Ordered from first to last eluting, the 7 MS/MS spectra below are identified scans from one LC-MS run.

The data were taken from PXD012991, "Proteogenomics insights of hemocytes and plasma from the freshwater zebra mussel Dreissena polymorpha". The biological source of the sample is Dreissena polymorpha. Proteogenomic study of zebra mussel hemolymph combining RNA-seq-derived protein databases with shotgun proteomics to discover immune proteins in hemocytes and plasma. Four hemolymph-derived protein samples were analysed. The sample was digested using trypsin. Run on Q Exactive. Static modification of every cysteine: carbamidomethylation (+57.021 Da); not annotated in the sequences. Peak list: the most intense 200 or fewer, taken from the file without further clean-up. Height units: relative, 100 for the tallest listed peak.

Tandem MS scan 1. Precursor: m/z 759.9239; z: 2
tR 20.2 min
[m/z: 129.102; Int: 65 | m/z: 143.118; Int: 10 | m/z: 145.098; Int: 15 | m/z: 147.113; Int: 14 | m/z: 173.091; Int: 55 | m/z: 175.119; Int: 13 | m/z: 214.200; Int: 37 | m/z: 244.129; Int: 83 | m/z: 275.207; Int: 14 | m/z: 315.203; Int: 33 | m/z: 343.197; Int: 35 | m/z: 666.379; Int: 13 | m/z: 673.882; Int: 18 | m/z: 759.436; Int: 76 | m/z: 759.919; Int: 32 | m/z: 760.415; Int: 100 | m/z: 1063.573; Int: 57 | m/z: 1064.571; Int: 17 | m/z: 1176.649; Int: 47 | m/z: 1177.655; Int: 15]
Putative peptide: TAAVISTKDEVEKK (confidence 0.90)
PTMs: none
Peak identities:
147.113 y1
275.207 y2
1063.573 y9
1176.649 y10
673.882 y12++
173.091 b2
244.129 b3
343.197 b4
129.102 y1-H2O
145.098 a2
315.203 a4
759.919 p++
1064.571 y9 isotope
1177.655 y10 isotope

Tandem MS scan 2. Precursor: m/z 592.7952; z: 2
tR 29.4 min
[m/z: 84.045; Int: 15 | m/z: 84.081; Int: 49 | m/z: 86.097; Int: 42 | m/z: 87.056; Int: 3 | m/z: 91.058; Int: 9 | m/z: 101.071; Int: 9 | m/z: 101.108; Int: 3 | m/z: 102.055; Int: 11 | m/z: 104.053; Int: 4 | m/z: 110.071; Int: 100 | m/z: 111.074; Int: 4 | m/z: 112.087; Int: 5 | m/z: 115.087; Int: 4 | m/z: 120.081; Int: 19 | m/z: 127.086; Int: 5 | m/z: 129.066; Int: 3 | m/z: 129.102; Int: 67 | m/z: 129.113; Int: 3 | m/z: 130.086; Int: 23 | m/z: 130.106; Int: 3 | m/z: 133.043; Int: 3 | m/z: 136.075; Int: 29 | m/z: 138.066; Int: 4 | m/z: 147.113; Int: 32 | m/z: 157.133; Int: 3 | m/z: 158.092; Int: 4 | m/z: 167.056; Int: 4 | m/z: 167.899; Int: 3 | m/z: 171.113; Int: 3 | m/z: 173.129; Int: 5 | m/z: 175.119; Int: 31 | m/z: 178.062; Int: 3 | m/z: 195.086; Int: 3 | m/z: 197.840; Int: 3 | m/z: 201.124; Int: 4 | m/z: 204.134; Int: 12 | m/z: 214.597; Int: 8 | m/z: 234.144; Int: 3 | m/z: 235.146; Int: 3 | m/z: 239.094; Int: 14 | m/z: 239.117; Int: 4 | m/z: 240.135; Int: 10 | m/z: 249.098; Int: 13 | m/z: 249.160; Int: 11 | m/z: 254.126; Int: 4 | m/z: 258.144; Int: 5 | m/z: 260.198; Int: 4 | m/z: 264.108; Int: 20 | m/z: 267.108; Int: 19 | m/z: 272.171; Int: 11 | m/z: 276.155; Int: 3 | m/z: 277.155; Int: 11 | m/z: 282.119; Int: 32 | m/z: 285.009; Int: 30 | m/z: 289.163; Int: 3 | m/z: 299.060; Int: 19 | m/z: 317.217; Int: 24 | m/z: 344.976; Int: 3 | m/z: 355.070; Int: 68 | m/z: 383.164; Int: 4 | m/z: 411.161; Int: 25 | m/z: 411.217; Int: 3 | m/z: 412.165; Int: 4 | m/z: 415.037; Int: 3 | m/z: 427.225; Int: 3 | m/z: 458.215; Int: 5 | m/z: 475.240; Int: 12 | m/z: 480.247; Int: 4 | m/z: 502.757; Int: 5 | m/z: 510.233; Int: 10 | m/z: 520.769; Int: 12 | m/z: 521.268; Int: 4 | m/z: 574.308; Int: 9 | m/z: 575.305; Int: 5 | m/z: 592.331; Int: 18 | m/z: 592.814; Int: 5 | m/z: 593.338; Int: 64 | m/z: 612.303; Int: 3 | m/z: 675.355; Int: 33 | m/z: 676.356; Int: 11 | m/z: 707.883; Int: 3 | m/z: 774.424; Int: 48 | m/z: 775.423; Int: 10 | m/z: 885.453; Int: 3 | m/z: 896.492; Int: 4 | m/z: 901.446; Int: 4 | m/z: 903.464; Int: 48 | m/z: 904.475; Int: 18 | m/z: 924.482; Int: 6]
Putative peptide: SGHEVTVWNR (confidence 0.99)
PTMs: none
Peak identities:
175.119 y1
289.163 y2
475.240 y3
574.308 y4
675.355 y5
774.424 y6
903.464 y7
520.769 y8++
282.119 b3
411.161 b4
510.233 b5
158.092 y1-NH3
458.215 y3-NH3
885.453 y7-H2O
264.108 b3-H2O
254.126 a3
383.164 a4
84.045 imm(E-H2O)
87.056 imm(N)
102.055 imm(E)
110.071 imm(H)
112.087 imm(R-NH3)
129.113 imm(R)
111.074 imm(H) isotope
412.165 b4 isotope
521.268 y8++ isotope
676.356 y5 isotope
775.423 y6 isotope
904.475 y7 isotope

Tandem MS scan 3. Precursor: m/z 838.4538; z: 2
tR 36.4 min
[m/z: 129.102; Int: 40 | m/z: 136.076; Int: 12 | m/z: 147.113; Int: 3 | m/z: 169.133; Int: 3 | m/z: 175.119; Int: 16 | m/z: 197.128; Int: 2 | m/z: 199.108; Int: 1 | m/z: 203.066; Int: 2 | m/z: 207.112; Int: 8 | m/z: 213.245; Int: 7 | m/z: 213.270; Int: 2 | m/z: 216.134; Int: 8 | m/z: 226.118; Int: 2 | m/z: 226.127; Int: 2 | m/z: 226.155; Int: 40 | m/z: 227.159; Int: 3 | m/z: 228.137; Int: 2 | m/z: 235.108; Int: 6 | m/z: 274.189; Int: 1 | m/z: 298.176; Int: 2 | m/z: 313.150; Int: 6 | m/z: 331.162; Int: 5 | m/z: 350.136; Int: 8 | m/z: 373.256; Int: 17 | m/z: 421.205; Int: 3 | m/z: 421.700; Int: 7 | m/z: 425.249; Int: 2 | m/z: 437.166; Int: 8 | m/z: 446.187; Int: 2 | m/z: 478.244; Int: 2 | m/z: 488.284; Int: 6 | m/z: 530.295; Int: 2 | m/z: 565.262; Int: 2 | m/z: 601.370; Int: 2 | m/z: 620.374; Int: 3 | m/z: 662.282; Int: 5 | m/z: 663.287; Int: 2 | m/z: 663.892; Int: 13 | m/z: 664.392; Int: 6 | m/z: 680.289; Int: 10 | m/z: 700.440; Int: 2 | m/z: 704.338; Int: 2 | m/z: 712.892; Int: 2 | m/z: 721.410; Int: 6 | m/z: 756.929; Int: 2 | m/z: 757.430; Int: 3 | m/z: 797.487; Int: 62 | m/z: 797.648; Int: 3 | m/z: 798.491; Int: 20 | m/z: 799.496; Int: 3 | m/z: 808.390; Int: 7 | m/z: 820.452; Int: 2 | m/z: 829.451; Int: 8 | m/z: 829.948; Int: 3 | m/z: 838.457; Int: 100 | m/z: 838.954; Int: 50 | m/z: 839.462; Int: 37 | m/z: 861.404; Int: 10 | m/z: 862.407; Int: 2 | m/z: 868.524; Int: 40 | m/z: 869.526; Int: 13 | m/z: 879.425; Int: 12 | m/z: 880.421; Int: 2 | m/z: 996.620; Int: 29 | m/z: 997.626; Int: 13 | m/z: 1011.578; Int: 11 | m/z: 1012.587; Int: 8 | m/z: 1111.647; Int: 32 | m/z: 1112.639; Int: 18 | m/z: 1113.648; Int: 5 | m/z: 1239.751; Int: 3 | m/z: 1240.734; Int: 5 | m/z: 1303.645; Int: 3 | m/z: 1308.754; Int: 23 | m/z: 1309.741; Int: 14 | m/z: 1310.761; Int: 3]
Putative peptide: YADSKDKAPVIDVVR (confidence 0.99)
PTMs: none
Peak identities:
175.119 y1
274.189 y2
373.256 y3
488.284 y4
601.370 y5
700.440 y6
797.487 y7
868.524 y8
996.620 y9
1111.647 y10
1239.751 y11
620.374 y11++
663.892 y12++
721.410 y13++
756.929 y14++
235.108 b2
350.136 b3
437.166 b4
565.262 b5
680.289 b6
808.390 b7
879.425 b8
1303.645 b12
1308.754 y12-H2O
1309.741 y12-NH3
712.892 y13-NH3++
662.282 b6-H2O
861.404 b8-H2O
207.112 a2
829.451 p-H2O++
838.457 p++
169.133 int. PV-CO
197.128 int. PV
203.066 int. DS
216.134 int. SK
313.150 int. DSK-H2O
331.162 int. DSK
446.187 int. DSKD
136.076 imm(Y)
663.287 b6-H2O isotope
664.392 y12++ isotope
757.430 y14++ isotope
798.491 y7 isotope
799.496 y7 2nd isotope
829.948 p-H2O++ isotope
838.954 p++ isotope
839.462 p++ 2nd isotope
862.407 b8-H2O isotope
869.526 y8 isotope
880.421 b8 isotope
997.626 y9 isotope

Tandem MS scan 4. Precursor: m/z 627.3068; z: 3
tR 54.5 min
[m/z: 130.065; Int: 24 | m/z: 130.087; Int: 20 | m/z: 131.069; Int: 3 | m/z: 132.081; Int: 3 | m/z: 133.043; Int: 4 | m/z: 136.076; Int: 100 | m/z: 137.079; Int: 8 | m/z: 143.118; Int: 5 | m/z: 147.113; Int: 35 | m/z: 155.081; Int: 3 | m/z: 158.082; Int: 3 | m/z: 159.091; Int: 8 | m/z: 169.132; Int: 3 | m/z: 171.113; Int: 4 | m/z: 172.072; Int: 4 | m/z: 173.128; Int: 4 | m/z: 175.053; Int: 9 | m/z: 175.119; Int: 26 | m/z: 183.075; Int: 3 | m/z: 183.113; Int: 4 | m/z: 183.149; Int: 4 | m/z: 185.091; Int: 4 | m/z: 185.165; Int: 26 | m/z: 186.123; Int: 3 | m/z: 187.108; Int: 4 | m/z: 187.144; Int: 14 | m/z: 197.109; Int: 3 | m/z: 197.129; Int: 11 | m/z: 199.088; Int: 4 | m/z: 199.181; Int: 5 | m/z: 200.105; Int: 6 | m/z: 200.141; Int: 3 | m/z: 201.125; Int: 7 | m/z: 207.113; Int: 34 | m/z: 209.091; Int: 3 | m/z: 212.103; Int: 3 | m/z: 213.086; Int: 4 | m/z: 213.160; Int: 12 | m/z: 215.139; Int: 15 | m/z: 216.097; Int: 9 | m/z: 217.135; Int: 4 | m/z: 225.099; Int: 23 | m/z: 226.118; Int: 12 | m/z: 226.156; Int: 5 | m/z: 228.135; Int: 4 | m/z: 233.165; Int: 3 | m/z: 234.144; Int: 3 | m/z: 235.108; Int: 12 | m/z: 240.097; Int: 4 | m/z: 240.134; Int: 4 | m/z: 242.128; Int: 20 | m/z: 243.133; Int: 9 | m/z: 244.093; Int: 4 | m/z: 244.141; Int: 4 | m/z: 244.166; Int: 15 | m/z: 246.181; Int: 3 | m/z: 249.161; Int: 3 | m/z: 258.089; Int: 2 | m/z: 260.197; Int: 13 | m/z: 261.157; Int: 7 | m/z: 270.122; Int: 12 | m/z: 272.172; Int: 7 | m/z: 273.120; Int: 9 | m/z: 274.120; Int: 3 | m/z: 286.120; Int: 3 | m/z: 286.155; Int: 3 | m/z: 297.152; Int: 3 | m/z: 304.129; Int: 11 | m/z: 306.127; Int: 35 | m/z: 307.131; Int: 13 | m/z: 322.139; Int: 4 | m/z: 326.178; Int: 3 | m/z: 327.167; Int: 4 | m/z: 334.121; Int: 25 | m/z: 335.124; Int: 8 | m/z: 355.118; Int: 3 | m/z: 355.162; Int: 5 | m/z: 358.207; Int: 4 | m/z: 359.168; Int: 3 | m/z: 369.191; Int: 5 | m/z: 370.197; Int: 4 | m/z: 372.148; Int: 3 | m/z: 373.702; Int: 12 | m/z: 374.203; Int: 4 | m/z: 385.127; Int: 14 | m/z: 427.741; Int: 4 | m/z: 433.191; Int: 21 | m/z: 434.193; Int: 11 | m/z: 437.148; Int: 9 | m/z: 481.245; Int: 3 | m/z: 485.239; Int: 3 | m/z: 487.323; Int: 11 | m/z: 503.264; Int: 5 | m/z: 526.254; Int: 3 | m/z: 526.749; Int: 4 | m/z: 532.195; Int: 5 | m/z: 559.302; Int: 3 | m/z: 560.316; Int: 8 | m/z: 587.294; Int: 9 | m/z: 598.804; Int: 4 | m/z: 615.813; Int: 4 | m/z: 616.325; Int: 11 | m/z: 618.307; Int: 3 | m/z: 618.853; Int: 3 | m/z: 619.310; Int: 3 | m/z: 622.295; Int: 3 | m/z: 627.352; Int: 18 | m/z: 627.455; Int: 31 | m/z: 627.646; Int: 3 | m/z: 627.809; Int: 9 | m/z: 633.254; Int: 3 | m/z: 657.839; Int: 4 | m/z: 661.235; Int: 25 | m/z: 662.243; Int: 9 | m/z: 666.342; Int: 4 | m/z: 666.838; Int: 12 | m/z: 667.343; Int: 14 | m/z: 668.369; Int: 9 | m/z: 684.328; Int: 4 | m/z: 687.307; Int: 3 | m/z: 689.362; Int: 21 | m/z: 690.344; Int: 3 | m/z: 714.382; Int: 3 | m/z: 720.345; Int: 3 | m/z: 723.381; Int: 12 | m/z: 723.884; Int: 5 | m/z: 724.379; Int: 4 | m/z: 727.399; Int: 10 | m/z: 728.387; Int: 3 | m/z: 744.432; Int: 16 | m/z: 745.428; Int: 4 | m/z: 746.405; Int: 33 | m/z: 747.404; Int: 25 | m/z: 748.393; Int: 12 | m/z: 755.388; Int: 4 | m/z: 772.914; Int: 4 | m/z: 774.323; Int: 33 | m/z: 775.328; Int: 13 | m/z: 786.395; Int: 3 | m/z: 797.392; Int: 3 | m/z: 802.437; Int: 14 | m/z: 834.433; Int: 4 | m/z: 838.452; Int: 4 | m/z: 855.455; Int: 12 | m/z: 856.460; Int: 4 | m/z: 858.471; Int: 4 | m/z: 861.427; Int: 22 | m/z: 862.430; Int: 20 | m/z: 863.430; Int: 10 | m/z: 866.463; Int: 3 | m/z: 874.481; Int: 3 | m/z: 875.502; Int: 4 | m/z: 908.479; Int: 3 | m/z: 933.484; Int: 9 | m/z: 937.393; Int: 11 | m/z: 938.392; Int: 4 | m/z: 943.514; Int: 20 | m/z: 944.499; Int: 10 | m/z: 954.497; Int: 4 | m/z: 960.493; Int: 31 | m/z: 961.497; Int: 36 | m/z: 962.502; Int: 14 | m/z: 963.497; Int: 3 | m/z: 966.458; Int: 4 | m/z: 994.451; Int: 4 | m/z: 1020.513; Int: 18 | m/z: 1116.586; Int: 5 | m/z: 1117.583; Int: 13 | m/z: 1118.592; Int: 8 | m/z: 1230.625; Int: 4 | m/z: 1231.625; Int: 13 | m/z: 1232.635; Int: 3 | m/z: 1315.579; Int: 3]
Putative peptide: SHCFELYAQQENIIK (confidence 0.99)
PTMs: only the fixed ones
Peak identities:
147.113 y1
260.197 y2
187.144 y3++
487.323 y4
244.166 y4++
744.432 y6
943.514 y8
748.393 y12++
225.099 b2
385.127 b3
532.195 b4
661.235 b5
774.323 b6
937.393 b7
130.087 y1-NH3
727.399 y6-NH3
855.455 y7-NH3
427.741 y7-H2O++
666.342 y11-NH3++
372.148 int. QEN
437.148 int. CFE
133.043 imm(C(cam))
136.076 imm(Y)
137.079 imm(Y) isotope
662.243 b5 isotope
775.328 b6 isotope
856.460 y7-NH3 isotope
938.392 b7 isotope
Probable second peptide in the scan: M(ox)WVLTNGVVDSRPCVK, charge 3, m/z 626.32; its peaks: y2 246.181, b2 334.121, b3 433.191, y4 503.264, y7 861.427, y8 960.493, y10 1116.586, y11 1230.625

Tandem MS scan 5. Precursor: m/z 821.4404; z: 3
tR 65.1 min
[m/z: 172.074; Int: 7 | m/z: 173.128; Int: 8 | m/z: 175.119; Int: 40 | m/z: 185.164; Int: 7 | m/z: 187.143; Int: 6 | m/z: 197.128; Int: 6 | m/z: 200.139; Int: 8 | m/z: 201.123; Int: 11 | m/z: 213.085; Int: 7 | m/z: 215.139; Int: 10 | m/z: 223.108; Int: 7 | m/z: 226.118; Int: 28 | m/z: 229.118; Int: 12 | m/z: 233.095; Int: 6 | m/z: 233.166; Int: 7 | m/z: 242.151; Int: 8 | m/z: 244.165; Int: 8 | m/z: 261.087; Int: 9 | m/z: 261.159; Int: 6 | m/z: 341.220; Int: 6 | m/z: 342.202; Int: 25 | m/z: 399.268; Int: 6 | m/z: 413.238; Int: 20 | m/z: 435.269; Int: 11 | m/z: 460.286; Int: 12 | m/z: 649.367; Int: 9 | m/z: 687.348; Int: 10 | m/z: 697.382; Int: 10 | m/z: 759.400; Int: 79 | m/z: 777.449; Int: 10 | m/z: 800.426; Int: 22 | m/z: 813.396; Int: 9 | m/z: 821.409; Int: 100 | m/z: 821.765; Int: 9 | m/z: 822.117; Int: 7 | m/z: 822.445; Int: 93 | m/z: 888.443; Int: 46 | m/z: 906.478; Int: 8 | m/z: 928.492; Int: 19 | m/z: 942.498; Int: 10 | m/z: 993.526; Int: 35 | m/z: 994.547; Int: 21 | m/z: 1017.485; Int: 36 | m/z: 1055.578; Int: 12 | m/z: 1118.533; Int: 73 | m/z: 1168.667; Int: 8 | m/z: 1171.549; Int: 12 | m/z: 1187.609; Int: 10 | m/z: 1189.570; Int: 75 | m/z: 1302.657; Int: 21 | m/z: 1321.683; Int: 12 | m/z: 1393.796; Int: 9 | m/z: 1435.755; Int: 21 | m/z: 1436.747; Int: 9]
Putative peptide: KANIMEIQVNGGTISEKVDFIR (confidence 0.90)
PTMs: none
Peak identities:
175.119 y1
435.269 y3
649.367 y5
777.449 y6
993.526 y8
1321.683 y12
1435.755 y13
200.139 b2
687.348 b6
800.426 b7
928.492 b8
759.400 y14-NH3++
1436.747 y13 isotope

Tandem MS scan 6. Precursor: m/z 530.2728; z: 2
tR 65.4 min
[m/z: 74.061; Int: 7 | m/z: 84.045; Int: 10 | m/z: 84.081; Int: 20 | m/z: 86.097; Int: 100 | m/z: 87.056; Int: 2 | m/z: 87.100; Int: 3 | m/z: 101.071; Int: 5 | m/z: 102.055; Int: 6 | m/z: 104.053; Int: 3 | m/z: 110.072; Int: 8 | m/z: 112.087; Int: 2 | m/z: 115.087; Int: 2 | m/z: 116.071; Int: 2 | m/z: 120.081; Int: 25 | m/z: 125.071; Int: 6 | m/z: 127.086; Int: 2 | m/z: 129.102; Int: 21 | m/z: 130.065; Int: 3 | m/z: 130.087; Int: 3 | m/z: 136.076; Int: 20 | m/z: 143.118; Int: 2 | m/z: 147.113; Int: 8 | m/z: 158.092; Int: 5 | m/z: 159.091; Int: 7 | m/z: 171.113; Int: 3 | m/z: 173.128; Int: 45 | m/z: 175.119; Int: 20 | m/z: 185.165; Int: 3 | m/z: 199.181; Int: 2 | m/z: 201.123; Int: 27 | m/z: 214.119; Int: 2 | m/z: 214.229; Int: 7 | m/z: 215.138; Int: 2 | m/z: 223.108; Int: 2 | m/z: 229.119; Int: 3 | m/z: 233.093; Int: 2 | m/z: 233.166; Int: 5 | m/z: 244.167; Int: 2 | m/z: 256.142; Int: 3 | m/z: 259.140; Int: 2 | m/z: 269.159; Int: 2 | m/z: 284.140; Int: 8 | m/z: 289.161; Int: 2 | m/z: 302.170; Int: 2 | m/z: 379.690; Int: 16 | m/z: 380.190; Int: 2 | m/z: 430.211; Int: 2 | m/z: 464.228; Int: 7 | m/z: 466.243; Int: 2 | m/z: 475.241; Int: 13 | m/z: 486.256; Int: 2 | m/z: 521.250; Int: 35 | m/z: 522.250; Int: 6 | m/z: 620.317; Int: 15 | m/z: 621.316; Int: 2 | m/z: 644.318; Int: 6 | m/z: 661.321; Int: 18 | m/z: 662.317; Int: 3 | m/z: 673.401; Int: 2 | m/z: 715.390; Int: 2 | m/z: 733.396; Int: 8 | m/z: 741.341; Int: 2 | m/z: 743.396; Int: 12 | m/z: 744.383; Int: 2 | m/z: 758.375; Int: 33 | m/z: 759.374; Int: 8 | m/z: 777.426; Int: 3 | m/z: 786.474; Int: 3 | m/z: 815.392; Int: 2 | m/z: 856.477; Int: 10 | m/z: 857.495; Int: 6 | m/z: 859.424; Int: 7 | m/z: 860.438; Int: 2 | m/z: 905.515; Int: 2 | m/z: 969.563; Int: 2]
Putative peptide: SLTPWWNR (confidence 0.99)
PTMs: none
Peak identities:
175.119 y1
289.161 y2
475.241 y3
661.321 y4
758.375 y5
379.690 y5++
859.424 y6
430.211 y6++
201.123 b2
302.170 b3
158.092 y1-NH3
741.341 y5-NH3
173.128 a2
215.138 int. LT
256.142 int. PW-CO
284.140 int. PW
74.061 imm(T)
86.097 imm(L/I)
87.056 imm(N)
112.087 imm(R-NH3)
159.091 imm(W)
87.100 imm(L/I) isotope
380.190 y5++ isotope
759.374 y5 isotope
Probable second peptide in the scan: KTDIGEVLLVGGMTR, charge 3, m/z 530.30; its peaks: y4 464.228, y5 521.250, y6 620.317, b7 743.396, b8 856.477, b9 969.563

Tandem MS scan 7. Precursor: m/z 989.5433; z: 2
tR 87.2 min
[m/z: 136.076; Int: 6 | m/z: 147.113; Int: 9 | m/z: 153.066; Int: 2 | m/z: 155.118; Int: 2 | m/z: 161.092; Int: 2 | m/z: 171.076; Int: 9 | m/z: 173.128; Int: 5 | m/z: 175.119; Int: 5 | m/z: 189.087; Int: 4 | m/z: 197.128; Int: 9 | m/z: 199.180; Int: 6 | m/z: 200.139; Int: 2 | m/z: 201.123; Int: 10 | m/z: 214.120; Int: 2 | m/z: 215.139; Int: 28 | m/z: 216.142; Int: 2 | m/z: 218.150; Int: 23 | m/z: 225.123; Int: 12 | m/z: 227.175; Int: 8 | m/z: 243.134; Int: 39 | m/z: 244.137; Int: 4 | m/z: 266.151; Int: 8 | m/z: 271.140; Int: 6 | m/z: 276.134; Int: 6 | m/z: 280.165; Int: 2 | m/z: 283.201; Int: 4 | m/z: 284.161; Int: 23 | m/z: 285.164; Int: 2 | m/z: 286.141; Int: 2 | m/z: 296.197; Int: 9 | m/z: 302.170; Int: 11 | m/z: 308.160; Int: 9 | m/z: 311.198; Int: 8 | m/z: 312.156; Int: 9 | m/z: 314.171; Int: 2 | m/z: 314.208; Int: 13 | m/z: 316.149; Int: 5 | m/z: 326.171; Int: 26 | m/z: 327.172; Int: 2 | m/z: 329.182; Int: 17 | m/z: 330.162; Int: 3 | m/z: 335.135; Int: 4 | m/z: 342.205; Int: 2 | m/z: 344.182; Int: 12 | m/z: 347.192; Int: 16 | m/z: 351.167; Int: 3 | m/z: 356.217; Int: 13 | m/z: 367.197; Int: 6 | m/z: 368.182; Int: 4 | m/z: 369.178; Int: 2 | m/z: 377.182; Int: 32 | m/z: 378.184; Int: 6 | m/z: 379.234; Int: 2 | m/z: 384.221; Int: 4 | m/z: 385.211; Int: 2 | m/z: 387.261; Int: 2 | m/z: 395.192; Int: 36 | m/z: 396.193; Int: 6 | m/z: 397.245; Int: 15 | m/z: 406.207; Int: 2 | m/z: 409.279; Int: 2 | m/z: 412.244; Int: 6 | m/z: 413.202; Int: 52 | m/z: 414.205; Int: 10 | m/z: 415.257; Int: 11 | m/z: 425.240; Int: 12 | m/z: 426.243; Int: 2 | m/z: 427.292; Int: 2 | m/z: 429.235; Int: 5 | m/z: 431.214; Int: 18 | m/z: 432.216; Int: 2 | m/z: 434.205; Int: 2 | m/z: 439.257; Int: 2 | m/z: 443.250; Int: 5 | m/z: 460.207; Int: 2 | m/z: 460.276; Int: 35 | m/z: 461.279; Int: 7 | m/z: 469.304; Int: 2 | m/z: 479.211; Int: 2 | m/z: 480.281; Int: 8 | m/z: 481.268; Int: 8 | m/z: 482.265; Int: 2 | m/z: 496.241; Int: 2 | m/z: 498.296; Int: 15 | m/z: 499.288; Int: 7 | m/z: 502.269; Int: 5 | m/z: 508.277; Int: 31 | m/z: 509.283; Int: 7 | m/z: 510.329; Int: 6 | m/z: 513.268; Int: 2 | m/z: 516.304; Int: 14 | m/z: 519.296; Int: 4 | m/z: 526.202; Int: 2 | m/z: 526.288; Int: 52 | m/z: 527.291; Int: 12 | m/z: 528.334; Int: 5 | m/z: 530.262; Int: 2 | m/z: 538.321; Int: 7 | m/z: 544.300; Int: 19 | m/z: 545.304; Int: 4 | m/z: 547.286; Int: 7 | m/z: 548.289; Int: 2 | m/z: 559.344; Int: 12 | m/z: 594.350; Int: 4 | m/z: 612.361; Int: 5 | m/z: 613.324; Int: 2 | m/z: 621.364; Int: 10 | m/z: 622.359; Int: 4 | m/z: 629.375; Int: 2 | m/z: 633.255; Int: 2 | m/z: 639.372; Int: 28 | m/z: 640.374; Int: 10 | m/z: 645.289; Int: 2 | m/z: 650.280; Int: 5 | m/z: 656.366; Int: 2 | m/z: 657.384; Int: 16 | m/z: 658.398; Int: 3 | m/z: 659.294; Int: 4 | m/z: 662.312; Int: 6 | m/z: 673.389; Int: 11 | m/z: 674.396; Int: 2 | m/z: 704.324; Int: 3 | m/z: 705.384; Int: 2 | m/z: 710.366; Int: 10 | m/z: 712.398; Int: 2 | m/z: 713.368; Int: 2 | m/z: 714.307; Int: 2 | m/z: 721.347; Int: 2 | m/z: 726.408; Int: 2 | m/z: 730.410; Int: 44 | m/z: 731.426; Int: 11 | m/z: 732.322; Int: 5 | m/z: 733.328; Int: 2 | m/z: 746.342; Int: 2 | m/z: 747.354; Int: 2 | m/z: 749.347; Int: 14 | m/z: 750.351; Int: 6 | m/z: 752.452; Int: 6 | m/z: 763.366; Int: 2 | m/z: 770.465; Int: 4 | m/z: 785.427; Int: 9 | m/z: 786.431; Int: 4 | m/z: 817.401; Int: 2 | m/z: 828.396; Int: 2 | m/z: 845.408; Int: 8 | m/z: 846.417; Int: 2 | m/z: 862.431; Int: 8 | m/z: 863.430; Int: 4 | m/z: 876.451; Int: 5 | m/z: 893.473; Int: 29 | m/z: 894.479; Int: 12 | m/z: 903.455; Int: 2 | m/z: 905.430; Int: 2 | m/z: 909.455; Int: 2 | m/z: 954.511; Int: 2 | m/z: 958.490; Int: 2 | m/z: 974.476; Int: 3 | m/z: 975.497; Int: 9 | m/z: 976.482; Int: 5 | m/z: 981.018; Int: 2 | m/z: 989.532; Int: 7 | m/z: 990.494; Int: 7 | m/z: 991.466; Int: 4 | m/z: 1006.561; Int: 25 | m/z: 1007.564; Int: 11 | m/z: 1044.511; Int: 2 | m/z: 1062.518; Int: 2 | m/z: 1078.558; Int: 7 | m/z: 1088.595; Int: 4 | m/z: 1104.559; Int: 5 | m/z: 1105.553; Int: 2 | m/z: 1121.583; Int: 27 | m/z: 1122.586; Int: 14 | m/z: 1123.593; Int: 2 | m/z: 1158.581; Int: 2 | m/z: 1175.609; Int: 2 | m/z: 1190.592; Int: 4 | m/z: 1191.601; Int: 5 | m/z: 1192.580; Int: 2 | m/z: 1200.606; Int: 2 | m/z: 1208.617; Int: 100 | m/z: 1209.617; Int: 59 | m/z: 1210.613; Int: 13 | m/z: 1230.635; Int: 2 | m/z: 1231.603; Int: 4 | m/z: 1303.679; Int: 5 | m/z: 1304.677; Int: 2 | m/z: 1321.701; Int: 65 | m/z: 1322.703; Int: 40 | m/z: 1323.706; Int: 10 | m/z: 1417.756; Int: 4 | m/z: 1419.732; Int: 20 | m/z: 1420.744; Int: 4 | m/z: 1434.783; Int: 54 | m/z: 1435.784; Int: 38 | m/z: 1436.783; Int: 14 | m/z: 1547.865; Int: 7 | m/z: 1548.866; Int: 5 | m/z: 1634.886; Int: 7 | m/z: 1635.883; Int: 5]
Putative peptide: ELTSILISDLYGNVLEAK (confidence 0.99)
PTMs: none
Peak identities:
147.113 y1
218.150 y2
347.192 y3
460.276 y4
559.344 y5
673.389 y6
730.410 y7
893.473 y8
1006.561 y9
1121.583 y10
1208.617 y11
1321.701 y12
1434.783 y13
1547.865 y14
1634.886 y15
243.134 b2
344.182 b3
431.214 b4
544.300 b5
657.384 b6
770.465 b7
1419.732 b13
200.139 y2-H2O
201.123 y2-NH3
329.182 y3-H2O
330.162 y3-NH3
443.250 y4-NH3
656.366 y6-NH3
712.398 y7-H2O
876.451 y8-NH3
1104.559 y10-NH3
1303.679 y12-H2O
1417.756 y13-NH3
225.123 b2-H2O
326.171 b3-H2O
413.202 b4-H2O
526.288 b5-H2O
639.372 b6-H2O
752.452 b7-H2O
954.511 b9-H2O
215.139 a2
516.304 a5
161.092 int. TS-CO
171.076 int. TS-H2O
189.087 int. TS
199.180 int. IL-CO
214.120 int. NV
227.175 int. IL
271.140 int. GNV
284.161 int. LTS-H2O
296.197 int. SIL-H2O
302.170 int. LTS
314.171 int. LEA
314.208 int. SIL
316.149 int. ISD
335.135 int. YGN
342.205 int. VLE
384.221 int. GNVL
415.257 int. LTSI
427.292 int. SILI
429.235 int. LISD
434.205 int. YGNV
479.211 int. SDLY
136.076 imm(Y)
216.142 a2 isotope
244.137 b2 isotope
285.164 int. LTS-H2O isotope
327.172 b3-H2O isotope
414.205 b4-H2O isotope
432.216 b4 isotope
461.279 y4 isotope
527.291 b5-H2O isotope
545.304 b5 isotope
640.374 b6-H2O isotope
674.396 y6 isotope
894.479 y8 isotope
1007.564 y9 isotope
1105.553 y10-NH3 isotope
1122.586 y10 isotope
1123.593 y10 2nd isotope
1209.617 y11 isotope
1210.613 y11 2nd isotope
1304.677 y12-H2O isotope
1322.703 y12 isotope
1323.706 y12 2nd isotope
1420.744 b13 isotope
1435.784 y13 isotope
1436.783 y13 2nd isotope
1548.866 y14 isotope
1635.883 y15 isotope